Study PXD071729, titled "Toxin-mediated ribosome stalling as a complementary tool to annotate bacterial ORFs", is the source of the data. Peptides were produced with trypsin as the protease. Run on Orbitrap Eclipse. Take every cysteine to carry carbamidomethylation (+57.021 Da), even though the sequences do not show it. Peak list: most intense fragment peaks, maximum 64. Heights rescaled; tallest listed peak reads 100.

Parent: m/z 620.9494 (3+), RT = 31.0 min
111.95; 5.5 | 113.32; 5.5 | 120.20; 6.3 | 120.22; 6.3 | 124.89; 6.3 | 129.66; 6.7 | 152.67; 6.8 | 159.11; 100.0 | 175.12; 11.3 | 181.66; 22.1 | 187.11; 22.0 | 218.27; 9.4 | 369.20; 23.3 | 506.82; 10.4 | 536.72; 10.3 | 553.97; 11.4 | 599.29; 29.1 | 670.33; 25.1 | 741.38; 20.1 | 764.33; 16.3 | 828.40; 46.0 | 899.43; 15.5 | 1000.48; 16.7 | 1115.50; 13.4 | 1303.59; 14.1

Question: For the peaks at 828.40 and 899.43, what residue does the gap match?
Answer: Here the gap is 71.03, a match for alanine (A) with its residue mass of 71.04.

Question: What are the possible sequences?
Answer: SVANGESTDTASAATEGHR
Match confidence: very high

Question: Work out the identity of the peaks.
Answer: 159.11 [a2] | 828.40 [y8] | 599.29 [y5] | 670.33 [y6] | 369.20 [y3] | 187.11 [b2] | 1000.48 [y10] | 899.43 [y9] | 1303.59 [y13] | 1115.50 [y11] | 175.12 [y1]

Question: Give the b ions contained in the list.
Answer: b2.

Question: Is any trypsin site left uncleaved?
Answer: Missed cleavages: none.

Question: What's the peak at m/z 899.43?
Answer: m/z 899.43 corresponds to y9, i.e. the last 9 residues (ASAATEGHR), charge 1+.

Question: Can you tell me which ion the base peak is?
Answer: That's a2 at m/z 159.11, in other words the first 2 residues (SV), charge 1+, minus CO.